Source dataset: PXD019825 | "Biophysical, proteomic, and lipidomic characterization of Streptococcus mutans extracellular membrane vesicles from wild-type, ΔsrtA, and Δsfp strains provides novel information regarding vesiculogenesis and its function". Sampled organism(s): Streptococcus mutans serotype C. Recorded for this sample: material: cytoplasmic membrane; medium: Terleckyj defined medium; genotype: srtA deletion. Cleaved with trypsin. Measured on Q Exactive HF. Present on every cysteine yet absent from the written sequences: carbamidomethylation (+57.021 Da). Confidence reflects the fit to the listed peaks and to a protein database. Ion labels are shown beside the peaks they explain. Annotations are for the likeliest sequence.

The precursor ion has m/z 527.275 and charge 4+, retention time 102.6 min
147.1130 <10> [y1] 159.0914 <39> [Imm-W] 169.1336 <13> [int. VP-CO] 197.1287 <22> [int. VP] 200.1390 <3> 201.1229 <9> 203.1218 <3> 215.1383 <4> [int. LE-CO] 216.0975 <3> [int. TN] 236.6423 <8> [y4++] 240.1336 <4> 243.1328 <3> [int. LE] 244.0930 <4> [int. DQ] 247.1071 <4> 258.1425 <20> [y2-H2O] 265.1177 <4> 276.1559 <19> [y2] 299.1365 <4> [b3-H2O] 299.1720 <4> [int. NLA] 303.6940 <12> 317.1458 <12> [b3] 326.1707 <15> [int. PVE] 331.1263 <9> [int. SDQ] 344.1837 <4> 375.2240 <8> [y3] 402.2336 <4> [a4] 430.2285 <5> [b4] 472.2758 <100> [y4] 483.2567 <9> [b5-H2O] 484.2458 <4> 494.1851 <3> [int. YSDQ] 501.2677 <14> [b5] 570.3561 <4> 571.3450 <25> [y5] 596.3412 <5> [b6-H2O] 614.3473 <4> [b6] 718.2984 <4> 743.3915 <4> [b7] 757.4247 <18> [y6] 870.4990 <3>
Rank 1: TTNLALEYSDQLWVPVEK (confidence 99%)
Mods: none
Chemical formula: C96H148N22O31
Calculated mass: 2105.0681 Da
Share of listed intensity explained: 87%
Protein match: 2,3-bisphosphoglycerate-dependent phosphoglycerate mutase (gpmA, P59161)
Order taken from the database: T1-N3, Y8-L12